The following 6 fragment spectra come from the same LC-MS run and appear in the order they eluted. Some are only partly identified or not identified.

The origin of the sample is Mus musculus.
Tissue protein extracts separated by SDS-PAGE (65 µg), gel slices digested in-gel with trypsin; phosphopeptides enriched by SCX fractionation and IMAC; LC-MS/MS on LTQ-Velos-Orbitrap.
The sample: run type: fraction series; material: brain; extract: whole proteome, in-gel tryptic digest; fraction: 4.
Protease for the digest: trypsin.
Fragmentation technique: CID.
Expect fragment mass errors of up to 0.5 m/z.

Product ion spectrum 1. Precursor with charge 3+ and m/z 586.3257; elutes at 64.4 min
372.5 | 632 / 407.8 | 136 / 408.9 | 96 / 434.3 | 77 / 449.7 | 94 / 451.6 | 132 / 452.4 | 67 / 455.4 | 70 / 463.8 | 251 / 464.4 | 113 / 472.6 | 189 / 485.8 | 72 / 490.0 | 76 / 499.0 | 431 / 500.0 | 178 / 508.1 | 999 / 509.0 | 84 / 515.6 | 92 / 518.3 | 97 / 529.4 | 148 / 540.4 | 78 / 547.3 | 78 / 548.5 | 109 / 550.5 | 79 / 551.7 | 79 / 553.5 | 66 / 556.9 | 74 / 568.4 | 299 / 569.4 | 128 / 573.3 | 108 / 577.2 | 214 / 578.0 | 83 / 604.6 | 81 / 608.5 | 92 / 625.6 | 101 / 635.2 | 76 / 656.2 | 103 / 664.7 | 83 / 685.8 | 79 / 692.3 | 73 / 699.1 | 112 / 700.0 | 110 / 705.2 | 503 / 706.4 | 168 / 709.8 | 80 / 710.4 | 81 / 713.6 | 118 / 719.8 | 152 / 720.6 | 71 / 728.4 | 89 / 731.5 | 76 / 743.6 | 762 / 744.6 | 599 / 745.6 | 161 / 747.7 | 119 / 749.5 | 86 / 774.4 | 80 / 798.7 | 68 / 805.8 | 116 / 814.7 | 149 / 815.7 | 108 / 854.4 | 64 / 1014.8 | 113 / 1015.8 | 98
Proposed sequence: IHFPLATYAPVISAEK - less likely
Marked peaks:
372.5 | 632 [y7^2+] / 407.8 | 136 [y8^2+] / 408.9 | 96 [?] / 434.3 | 77 [y4] / 449.7 | 94 [?] / 451.6 | 132 [?] / 452.4 | 67 [?] / 455.4 | 70 [?] / 463.8 | 251 [?] / 464.4 | 113 [?] / 472.6 | 189 [b8^2+] / 485.8 | 72 [?] / 490.0 | 76 [?] / 499.0 | 431 [b9-H2O^2+] / 500.0 | 178 [?] / 508.1 | 999 [b9^2+] / 509.0 | 84 [?] / 515.6 | 92 [?] / 518.3 | 97 [?] / 529.4 | 148 [?] / 540.4 | 78 [?] / 547.3 | 78 [?] / 548.5 | 109 [?] / 550.5 | 79 [?] / 551.7 | 79 [?] / 553.5 | 66 [?] / 556.9 | 74 [?] / 568.4 | 299 [?] / 569.4 | 128 [?] / 573.3 | 108 [?] / 577.2 | 214 [?] / 578.0 | 83 [?] / 604.6 | 81 [?] / 608.5 | 92 [b5] / 625.6 | 101 [?] / 635.2 | 76 [?] / 656.2 | 103 [?] / 664.7 | 83 [?] / 685.8 | 79 [?] / 692.3 | 73 [?] / 699.1 | 112 [?] / 700.0 | 110 [?] / 705.2 | 503 [?] / 706.4 | 168 [?] / 709.8 | 80 [?] / 710.4 | 81 [?] / 713.6 | 118 [?] / 719.8 | 152 [?] / 720.6 | 71 [?] / 728.4 | 89 [?] / 731.5 | 76 [?] / 743.6 | 762 [y7] / 744.6 | 599 [?] / 745.6 | 161 [?] / 747.7 | 119 [?] / 749.5 | 86 [?] / 774.4 | 80 [?] / 798.7 | 68 [?] / 805.8 | 116 [?] / 814.7 | 149 [y8] / 815.7 | 108 [?] / 854.4 | 64 [?] / 1014.8 | 113 [b9] / 1015.8 | 98 [?]

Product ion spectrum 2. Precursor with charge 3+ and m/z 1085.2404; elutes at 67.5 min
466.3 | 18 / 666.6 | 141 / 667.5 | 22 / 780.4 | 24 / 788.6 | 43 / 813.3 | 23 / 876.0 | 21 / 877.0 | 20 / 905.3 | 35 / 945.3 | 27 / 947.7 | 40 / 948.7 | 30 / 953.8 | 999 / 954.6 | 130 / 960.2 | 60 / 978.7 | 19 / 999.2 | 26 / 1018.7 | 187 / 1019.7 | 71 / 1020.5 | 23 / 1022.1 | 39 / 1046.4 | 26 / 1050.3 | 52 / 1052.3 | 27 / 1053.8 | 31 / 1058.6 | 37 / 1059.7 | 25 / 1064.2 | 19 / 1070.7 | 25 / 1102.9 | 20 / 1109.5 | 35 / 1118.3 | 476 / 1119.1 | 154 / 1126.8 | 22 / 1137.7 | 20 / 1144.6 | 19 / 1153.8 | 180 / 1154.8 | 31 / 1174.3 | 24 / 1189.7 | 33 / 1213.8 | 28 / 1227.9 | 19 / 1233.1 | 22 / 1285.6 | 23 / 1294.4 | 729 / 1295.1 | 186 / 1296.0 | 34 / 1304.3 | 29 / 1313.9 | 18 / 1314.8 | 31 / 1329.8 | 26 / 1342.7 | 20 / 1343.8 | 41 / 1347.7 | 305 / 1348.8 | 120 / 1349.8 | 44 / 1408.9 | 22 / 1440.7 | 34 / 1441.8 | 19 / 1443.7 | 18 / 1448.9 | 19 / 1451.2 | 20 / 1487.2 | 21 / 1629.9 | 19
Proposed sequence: LQDPLVPIAAPTMPPSGPQPN(deam)LETPPQPPPR - about even / LQDPLVPIAAPTMPPSGPQ(deam)PNLETPPQPPPR - less likely / LQDPLVPIAAPTMPPSGPQPNLETPPQPPPR as its M+1 isotope - less likely
Marked peaks for the leading candidate:
466.3 | 18 [?] / 666.6 | 141 [b6] / 667.5 | 22 [b6 M+1] / 780.4 | 24 [?] / 788.6 | 43 [y7] / 813.3 | 23 [?] / 876.0 | 21 [?] / 877.0 | 20 [?] / 905.3 | 35 [?] / 945.3 | 27 [?] / 947.7 | 40 [b9] / 948.7 | 30 [b9 M+1] / 953.8 | 999 [y18^2+] / 954.6 | 130 [?] / 960.2 | 60 [?] / 978.7 | 19 [?] / 999.2 | 26 [?] / 1018.7 | 187 [b10 or y9] / 1019.7 | 71 [?] / 1020.5 | 23 [?] / 1022.1 | 39 [?] / 1046.4 | 26 [?] / 1050.3 | 52 [?] / 1052.3 | 27 [?] / 1053.8 | 31 [?] / 1058.6 | 37 [?] / 1059.7 | 25 [?] / 1064.2 | 19 [?] / 1070.7 | 25 [?] / 1102.9 | 20 [?] / 1109.5 | 35 [?] / 1118.3 | 476 [y21^2+ or b22^2+] / 1119.1 | 154 [?] / 1126.8 | 22 [?] / 1137.7 | 20 [?] / 1144.6 | 19 [?] / 1153.8 | 180 [?] / 1154.8 | 31 [?] / 1174.3 | 24 [b23-H2O^2+] / 1189.7 | 33 [y23^2+] / 1213.8 | 28 [?] / 1227.9 | 19 [?] / 1233.1 | 22 [?] / 1285.6 | 23 [?] / 1294.4 | 729 [y25^2+] / 1295.1 | 186 [?] / 1296.0 | 34 [?] / 1304.3 | 29 [?] / 1313.9 | 18 [?] / 1314.8 | 31 [?] / 1329.8 | 26 [b13-H2O] / 1342.7 | 20 [?] / 1343.8 | 41 [y12] / 1347.7 | 305 [b13] / 1348.8 | 120 [b13 M+1] / 1349.8 | 44 [?] / 1408.9 | 22 [?] / 1440.7 | 34 [?] / 1441.8 | 19 [?] / 1443.7 | 18 [?] / 1448.9 | 19 [?] / 1451.2 | 20 [?] / 1487.2 | 21 [?] / 1629.9 | 19 [?]

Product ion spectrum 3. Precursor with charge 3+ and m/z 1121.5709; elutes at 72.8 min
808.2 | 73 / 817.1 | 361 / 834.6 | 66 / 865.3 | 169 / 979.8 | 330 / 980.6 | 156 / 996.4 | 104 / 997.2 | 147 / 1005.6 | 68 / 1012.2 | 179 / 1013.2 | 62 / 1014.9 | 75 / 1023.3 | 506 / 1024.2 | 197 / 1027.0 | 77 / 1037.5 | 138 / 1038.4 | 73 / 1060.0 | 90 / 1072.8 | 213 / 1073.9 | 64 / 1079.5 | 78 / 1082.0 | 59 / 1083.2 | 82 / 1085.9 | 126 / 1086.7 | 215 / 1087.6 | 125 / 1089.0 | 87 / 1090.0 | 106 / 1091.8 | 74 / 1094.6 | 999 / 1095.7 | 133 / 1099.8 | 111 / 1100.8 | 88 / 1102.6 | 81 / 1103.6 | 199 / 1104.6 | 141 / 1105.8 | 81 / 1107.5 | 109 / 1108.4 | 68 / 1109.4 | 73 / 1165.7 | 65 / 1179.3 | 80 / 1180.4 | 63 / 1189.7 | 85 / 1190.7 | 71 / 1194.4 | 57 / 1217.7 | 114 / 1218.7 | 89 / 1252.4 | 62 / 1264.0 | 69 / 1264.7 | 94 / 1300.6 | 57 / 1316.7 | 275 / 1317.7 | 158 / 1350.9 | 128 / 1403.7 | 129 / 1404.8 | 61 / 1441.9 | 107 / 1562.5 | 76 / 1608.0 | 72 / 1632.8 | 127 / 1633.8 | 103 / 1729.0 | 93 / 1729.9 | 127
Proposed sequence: THLSALVNHMIVSPDLPC(cam)DAGQGLTASIWEK as its M+2 isotope - highly likely
Marked peaks:
808.2 | 73 [?] / 817.1 | 361 [y15^2+] / 834.6 | 66 [y7] / 865.3 | 169 [b16^2+] / 979.8 | 330 [y18^2+] / 980.6 | 156 [?] / 996.4 | 104 [?] / 997.2 | 147 [?] / 1005.6 | 68 [?] / 1012.2 | 179 [?] / 1013.2 | 62 [?] / 1014.9 | 75 [?] / 1023.3 | 506 [y19^2+] / 1024.2 | 197 [?] / 1027.0 | 77 [?] / 1037.5 | 138 [?] / 1038.4 | 73 [?] / 1060.0 | 90 [?] / 1072.8 | 213 [y20^2+] / 1073.9 | 64 [?] / 1079.5 | 78 [?] / 1082.0 | 59 [?] / 1083.2 | 82 [?] / 1085.9 | 126 [?] / 1086.7 | 215 [b20^2+ or b10-H2O] / 1087.6 | 125 [?] / 1089.0 | 87 [?] / 1090.0 | 106 [?] / 1091.8 | 74 [?] / 1094.6 | 999 [?] / 1095.7 | 133 [?] / 1099.8 | 111 [?] / 1100.8 | 88 [?] / 1102.6 | 81 [?] / 1103.6 | 199 [?] / 1104.6 | 141 [?] / 1105.8 | 81 [?] / 1107.5 | 109 [?] / 1108.4 | 68 [?] / 1109.4 | 73 [?] / 1165.7 | 65 [?] / 1179.3 | 80 [b22^2+] / 1180.4 | 63 [?] / 1189.7 | 85 [y11] / 1190.7 | 71 [y11 M+1] / 1194.4 | 57 [?] / 1217.7 | 114 [b11] / 1218.7 | 89 [b11 M+1] / 1252.4 | 62 [?] / 1264.0 | 69 [b24^2+] / 1264.7 | 94 [?] / 1300.6 | 57 [?] / 1316.7 | 275 [b12] / 1317.7 | 158 [b12 M+1] / 1350.9 | 128 [?] / 1403.7 | 129 [b13] / 1404.8 | 61 [b13 M+1] / 1441.9 | 107 [?] / 1562.5 | 76 [?] / 1608.0 | 72 [b30^2+] / 1632.8 | 127 [y15] / 1633.8 | 103 [y15 M+1] / 1729.0 | 93 [b16] / 1729.9 | 127 [?]

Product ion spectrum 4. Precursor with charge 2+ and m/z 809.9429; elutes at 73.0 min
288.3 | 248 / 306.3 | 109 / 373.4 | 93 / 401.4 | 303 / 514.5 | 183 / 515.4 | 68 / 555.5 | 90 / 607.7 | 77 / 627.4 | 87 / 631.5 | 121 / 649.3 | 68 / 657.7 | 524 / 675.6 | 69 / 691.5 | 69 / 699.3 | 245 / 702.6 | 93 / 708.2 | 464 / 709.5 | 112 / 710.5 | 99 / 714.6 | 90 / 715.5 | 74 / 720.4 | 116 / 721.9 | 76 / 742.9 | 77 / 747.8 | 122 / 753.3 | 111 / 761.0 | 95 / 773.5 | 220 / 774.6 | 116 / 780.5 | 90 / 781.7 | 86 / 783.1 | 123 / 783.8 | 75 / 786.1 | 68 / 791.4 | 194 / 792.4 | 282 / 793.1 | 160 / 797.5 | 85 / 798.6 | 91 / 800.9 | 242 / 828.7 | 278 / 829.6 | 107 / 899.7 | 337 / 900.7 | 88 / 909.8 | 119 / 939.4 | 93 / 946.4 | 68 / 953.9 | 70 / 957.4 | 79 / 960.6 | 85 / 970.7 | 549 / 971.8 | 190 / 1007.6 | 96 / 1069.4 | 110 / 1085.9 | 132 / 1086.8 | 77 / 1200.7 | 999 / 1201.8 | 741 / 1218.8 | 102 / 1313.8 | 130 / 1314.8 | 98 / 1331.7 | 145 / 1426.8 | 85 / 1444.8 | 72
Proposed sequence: GFTLN(deam)DAANSLLIIR - highly likely
Marked peaks:
288.3 | 248 [y2] / 306.3 | 109 [b3] / 373.4 | 93 [?] / 401.4 | 303 [y3] / 514.5 | 183 [y4] / 515.4 | 68 [y4 M+1] / 555.5 | 90 [?] / 607.7 | 77 [?] / 627.4 | 87 [y5] / 631.5 | 121 [b6-H2O] / 649.3 | 68 [b6] / 657.7 | 524 [y12^2+] / 675.6 | 69 [?] / 691.5 | 69 [?] / 699.3 | 245 [?] / 702.6 | 93 [?] / 708.2 | 464 [y13^2+] / 709.5 | 112 [?] / 710.5 | 99 [?] / 714.6 | 90 [y6] / 715.5 | 74 [?] / 720.4 | 116 [b7] / 721.9 | 76 [?] / 742.9 | 77 [?] / 747.8 | 122 [?] / 753.3 | 111 [?] / 761.0 | 95 [?] / 773.5 | 220 [b8-H2O] / 774.6 | 116 [b8-H2O M+1] / 780.5 | 90 [?] / 781.7 | 86 [?] / 783.1 | 123 [?] / 783.8 | 75 [?] / 786.1 | 68 [?] / 791.4 | 194 [b8] / 792.4 | 282 [?] / 793.1 | 160 [?] / 797.5 | 85 [?] / 798.6 | 91 [?] / 800.9 | 242 [parent-H2O^2+] / 828.7 | 278 [y7] / 829.6 | 107 [y7 M+1] / 899.7 | 337 [y8] / 900.7 | 88 [y8 M+1] / 909.8 | 119 [?] / 939.4 | 93 [?] / 946.4 | 68 [?] / 953.9 | 70 [?] / 957.4 | 79 [?] / 960.6 | 85 [?] / 970.7 | 549 [y9] / 971.8 | 190 [y9 M+1] / 1007.6 | 96 [?] / 1069.4 | 110 [?] / 1085.9 | 132 [y10] / 1086.8 | 77 [y10 M+1] / 1200.7 | 999 [y11] / 1201.8 | 741 [y11 M+1] / 1218.8 | 102 [b12] / 1313.8 | 130 [y12 or b13-H2O] / 1314.8 | 98 [?] / 1331.7 | 145 [b13] / 1426.8 | 85 [b14-H2O] / 1444.8 | 72 [b14]

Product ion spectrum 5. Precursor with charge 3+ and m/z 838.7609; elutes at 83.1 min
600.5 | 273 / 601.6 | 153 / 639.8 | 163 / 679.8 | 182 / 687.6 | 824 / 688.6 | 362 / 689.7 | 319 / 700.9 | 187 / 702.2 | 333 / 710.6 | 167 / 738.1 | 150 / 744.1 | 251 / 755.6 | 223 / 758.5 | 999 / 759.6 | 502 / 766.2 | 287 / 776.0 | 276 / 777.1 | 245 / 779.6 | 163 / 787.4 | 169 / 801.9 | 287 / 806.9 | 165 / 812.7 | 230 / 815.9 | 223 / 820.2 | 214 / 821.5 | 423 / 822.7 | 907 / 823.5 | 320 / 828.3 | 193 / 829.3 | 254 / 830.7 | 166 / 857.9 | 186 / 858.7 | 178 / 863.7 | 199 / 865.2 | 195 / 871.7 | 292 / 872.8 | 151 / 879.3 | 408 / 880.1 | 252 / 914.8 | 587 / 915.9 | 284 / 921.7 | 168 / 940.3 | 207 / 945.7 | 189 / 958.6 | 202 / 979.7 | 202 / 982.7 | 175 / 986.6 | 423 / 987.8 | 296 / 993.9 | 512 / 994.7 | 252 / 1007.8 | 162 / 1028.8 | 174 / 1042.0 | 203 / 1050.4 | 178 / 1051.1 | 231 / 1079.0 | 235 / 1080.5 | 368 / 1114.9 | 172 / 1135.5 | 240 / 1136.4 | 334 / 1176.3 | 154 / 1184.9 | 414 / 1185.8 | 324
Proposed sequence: ILQN(deam)SHGVEEEYQDLASALGLVK - more likely than not / ILQ(deam)NSHGVEEEYQDLASALGLVK - less likely / ILQNSHGVEEEYQ(deam)DLASALGLVK - less likely
Too few site-determining ions to place the modification firmly.
Marked peaks for the leading candidate:
600.5 | 273 [y6] / 601.6 | 153 [?] / 639.8 | 163 [?] / 679.8 | 182 [?] / 687.6 | 824 [y7] / 688.6 | 362 [y7 M+1] / 689.7 | 319 [?] / 700.9 | 187 [b12^2+] / 702.2 | 333 [?] / 710.6 | 167 [?] / 738.1 | 150 [?] / 744.1 | 251 [?] / 755.6 | 223 [?] / 758.5 | 999 [y8] / 759.6 | 502 [y8 M+1] / 766.2 | 287 [?] / 776.0 | 276 [?] / 777.1 | 245 [?] / 779.6 | 163 [?] / 787.4 | 169 [?] / 801.9 | 287 [?] / 806.9 | 165 [?] / 812.7 | 230 [?] / 815.9 | 223 [?] / 820.2 | 214 [?] / 821.5 | 423 [?] / 822.7 | 907 [b14^2+] / 823.5 | 320 [?] / 828.3 | 193 [?] / 829.3 | 254 [?] / 830.7 | 166 [?] / 857.9 | 186 [?] / 858.7 | 178 [?] / 863.7 | 199 [?] / 865.2 | 195 [?] / 871.7 | 292 [y9] / 872.8 | 151 [y9 M+1] / 879.3 | 408 [b15^2+] / 880.1 | 252 [?] / 914.8 | 587 [b16^2+] / 915.9 | 284 [?] / 921.7 | 168 [?] / 940.3 | 207 [?] / 945.7 | 189 [?] / 958.6 | 202 [?] / 979.7 | 202 [y18^2+ or b9] / 982.7 | 175 [?] / 986.6 | 423 [y10] / 987.8 | 296 [y10 M+1] / 993.9 | 512 [b18^2+] / 994.7 | 252 [?] / 1007.8 | 162 [?] / 1028.8 | 174 [?] / 1042.0 | 203 [?] / 1050.4 | 178 [?] / 1051.1 | 231 [?] / 1079.0 | 235 [?] / 1080.5 | 368 [y20^2+] / 1114.9 | 172 [?] / 1135.5 | 240 [?] / 1136.4 | 334 [?] / 1176.3 | 154 [?] / 1184.9 | 414 [b22^2+] / 1185.8 | 324 [?]

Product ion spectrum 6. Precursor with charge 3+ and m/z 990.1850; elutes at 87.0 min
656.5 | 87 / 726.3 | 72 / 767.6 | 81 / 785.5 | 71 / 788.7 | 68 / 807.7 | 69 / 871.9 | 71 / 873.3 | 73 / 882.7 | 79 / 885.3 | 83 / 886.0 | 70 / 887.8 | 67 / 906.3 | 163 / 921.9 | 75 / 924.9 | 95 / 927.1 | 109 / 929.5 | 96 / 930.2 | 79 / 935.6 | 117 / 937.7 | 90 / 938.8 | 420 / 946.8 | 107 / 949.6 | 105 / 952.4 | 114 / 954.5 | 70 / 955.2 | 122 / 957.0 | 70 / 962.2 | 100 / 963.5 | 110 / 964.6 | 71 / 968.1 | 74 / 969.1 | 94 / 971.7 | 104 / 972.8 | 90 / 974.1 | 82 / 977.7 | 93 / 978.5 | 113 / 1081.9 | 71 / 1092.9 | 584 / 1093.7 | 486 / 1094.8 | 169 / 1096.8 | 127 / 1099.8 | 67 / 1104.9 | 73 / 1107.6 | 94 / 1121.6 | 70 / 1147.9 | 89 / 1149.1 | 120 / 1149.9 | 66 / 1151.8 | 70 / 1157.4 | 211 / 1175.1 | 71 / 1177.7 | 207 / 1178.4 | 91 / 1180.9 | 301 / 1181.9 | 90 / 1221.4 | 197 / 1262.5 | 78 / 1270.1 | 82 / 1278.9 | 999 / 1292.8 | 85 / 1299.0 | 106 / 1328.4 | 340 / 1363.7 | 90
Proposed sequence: GGQAVDSGIPLLSVSDPFIPLQVPDAPEK and a sodium ion in place of a proton (+21.982 Da), position not fixed by the fragments - about even
Marked peaks:
656.5 | 87 [y6] / 726.3 | 72 [?] / 767.6 | 81 [?] / 785.5 | 71 [?] / 788.7 | 68 [?] / 807.7 | 69 [?] / 871.9 | 71 [?] / 873.3 | 73 [?] / 882.7 | 79 [?] / 885.3 | 83 [?] / 886.0 | 70 [?] / 887.8 | 67 [?] / 906.3 | 163 [?] / 921.9 | 75 [?] / 924.9 | 95 [?] / 927.1 | 109 [?] / 929.5 | 96 [?] / 930.2 | 79 [?] / 935.6 | 117 [?] / 937.7 | 90 [?] / 938.8 | 420 [b19^2+] / 946.8 | 107 [?] / 949.6 | 105 [?] / 952.4 | 114 [?] / 954.5 | 70 [?] / 955.2 | 122 [?] / 957.0 | 70 [?] / 962.2 | 100 [?] / 963.5 | 110 [?] / 964.6 | 71 [?] / 968.1 | 74 [?] / 969.1 | 94 [?] / 971.7 | 104 [?] / 972.8 | 90 [?] / 974.1 | 82 [?] / 977.7 | 93 [?] / 978.5 | 113 [?] / 1081.9 | 71 [?] / 1092.9 | 584 [y20^2+] / 1093.7 | 486 [?] / 1094.8 | 169 [?] / 1096.8 | 127 [?] / 1099.8 | 67 [?] / 1104.9 | 73 [?] / 1107.6 | 94 [b22^2+] / 1121.6 | 70 [?] / 1147.9 | 89 [?] / 1149.1 | 120 [y21^2+] / 1149.9 | 66 [?] / 1151.8 | 70 [?] / 1157.4 | 211 [b23^2+] / 1175.1 | 71 [?] / 1177.7 | 207 [y22^2+ or b13-H2O] / 1178.4 | 91 [?] / 1180.9 | 301 [?] / 1181.9 | 90 [?] / 1221.4 | 197 [y23^2+] / 1262.5 | 78 [?] / 1270.1 | 82 [?] / 1278.9 | 999 [y24^2+] / 1292.8 | 85 [?] / 1299.0 | 106 [b26^2+] / 1328.4 | 340 [y25^2+] / 1363.7 | 90 [y26^2+ or b15-H2O]